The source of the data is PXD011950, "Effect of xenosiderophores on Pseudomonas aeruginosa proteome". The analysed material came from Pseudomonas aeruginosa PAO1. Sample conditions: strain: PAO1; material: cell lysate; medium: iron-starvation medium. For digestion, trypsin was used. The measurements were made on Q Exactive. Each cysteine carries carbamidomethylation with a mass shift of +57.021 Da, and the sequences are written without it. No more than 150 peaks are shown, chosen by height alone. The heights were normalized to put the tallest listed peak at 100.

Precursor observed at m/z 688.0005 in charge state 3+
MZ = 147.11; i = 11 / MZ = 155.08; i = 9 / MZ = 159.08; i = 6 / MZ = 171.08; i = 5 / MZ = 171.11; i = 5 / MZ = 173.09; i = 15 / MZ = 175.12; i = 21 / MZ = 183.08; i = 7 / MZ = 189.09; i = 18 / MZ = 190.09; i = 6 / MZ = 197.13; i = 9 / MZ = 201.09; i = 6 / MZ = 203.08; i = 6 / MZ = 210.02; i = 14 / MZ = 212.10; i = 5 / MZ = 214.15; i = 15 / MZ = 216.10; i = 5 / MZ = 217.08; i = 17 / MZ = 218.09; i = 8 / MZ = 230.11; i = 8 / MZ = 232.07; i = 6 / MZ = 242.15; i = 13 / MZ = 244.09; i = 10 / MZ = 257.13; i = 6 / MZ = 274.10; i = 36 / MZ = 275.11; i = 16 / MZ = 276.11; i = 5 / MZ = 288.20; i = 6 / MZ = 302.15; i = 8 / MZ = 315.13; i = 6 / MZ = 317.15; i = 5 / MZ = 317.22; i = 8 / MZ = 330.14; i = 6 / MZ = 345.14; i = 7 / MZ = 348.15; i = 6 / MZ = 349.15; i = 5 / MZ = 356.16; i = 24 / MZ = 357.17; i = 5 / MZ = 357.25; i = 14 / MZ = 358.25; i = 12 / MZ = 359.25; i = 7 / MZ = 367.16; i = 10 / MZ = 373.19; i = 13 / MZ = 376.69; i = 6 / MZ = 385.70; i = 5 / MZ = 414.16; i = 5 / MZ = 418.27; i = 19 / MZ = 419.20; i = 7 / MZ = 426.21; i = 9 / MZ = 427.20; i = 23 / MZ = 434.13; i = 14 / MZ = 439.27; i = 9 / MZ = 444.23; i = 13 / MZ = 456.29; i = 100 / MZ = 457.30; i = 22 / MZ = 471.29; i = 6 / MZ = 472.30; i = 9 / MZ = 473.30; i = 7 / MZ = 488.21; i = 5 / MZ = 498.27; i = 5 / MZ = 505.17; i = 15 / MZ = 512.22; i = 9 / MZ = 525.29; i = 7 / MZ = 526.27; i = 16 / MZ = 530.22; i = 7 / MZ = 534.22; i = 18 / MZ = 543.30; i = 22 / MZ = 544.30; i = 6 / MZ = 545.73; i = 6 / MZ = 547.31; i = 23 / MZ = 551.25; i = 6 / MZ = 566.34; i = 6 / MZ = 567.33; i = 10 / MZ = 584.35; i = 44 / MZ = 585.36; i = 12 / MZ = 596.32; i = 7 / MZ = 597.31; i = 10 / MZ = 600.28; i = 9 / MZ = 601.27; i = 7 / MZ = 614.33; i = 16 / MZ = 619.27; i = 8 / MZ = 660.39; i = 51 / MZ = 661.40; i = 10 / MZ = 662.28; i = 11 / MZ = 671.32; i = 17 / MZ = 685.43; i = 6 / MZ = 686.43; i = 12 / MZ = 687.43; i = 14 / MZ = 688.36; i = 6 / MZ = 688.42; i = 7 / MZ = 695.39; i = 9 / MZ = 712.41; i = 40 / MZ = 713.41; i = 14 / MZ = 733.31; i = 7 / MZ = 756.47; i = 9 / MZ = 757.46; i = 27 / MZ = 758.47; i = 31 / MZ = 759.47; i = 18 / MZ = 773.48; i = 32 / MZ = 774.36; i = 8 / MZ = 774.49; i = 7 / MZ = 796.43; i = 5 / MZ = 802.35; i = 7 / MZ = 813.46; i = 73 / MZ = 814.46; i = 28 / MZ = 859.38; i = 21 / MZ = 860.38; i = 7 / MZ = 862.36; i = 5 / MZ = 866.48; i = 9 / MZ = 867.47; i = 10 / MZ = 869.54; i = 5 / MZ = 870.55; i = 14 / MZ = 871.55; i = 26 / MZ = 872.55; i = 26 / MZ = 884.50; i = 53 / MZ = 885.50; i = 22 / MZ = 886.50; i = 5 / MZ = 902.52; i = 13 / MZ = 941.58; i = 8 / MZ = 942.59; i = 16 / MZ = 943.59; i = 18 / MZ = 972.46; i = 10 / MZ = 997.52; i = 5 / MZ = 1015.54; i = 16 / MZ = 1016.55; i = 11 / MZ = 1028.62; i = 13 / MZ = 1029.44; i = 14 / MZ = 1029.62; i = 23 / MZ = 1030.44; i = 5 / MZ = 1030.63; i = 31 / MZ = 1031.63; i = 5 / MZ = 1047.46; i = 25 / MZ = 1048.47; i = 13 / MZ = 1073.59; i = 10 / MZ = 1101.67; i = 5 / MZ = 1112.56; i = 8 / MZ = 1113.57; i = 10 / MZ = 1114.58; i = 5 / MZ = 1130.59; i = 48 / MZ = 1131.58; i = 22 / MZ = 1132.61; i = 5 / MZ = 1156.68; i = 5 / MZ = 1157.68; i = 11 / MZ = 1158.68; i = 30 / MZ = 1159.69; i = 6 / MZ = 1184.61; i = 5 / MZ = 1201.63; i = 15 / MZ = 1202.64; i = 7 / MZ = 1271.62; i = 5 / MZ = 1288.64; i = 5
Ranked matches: {"QLMAVACSADMATQQPALR": "confident"}
Molecular formula: C84H144N26O28S3; Calculated monoisotopic mass: 2060.9806 Da; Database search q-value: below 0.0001; Taxon: Pseudomonas aeruginosa; Order not shown by the fragments: Q1-L2, S8-D10, P16-A17
Peak assignments: 155.08 is AT-H2O internal | 159.08 is SA internal | 171.11 is AV internal | 173.09 is AT internal | 175.12 is y(1) | 203.08 is MA internal | 212.10 is TQ-H2O internal | 214.15 is a(2) | 230.11 is TQ internal | 232.07 is AC internal | 242.15 is b(2) | 257.13 is QQ internal | 274.10 is SAD internal | 275.11 is SAD internal iso1 | 276.11 is SAD internal iso2 | 288.20 is y(2) | 302.15 is MAV internal | 356.16 is b(3)-NH3 | 357.17 is b(3)-NH3 iso1 | 373.19 is b(3) | 426.21 is b(4)-H2O | 427.20 is b(4)-NH3 | 434.13 is CSAD internal | 439.27 is y(4)-NH3 | 444.23 is b(4) | 456.29 is y(4) | 457.30 is y(4) iso1 | 525.29 is b(5)-H2O | 526.27 is b(5)-NH3 | 543.30 is b(5) | 544.30 is b(5) iso1 | 567.33 is y(5)-NH3 | 584.35 is y(5) | 585.36 is y(5) iso1 | 596.32 is b(6)-H2O | 597.31 is b(6)-NH3 | 614.33 is b(6) | 695.39 is y(6)-NH3 | 712.41 is y(6) | 713.41 is y(6) iso1 | 774.36 is b(7) | 796.43 is y(7)-NH3 | 813.46 is y(7) | 814.46 is y(7) iso1 | 866.48 is y(8)-H2O | 867.47 is y(8)-NH3 | 884.50 is y(8) | 885.50 is y(8) iso1 | 886.50 is y(8) iso2 | 997.52 is y(9)-H2O | 1015.54 is y(9) | 1016.55 is y(9) iso1 | 1029.44 is b(10)-H2O | 1030.44 is b(10)-H2O iso1 | 1047.46 is b(10) | 1048.47 is b(10) iso1 | 1112.56 is y(10)-H2O | 1288.64 is y(12)
Looks chimeric with: EAPSYADQAGGNELLETGIK (3+, m/z 688.34): 147.11 is y(1) | 201.09 is b(2) | 317.22 is y(3) | 418.27 is y(4) | 547.31 is y(5) | 619.27 is b(6) | 660.39 is y(6) | 773.48 is y(7) | 902.52 is y(8)